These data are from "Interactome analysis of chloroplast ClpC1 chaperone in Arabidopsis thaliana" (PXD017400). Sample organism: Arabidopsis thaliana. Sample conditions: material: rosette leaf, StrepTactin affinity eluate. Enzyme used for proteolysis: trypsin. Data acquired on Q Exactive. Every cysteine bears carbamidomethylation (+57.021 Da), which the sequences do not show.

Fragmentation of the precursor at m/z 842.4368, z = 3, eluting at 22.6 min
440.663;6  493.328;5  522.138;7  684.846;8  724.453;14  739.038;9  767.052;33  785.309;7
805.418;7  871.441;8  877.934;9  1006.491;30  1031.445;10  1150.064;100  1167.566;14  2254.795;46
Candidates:
* IISSIEQKEESRGNDDHVSLIR (prob. 60%)
Observed mass: 2524.289 Da
Identified fragments:
mz,ion
684.846,y12(2+)
724.453,y6
877.934,y15(2+)
1006.491,y17(2+)
1150.064,y20(2+)
1167.566,b21-NH3(2+)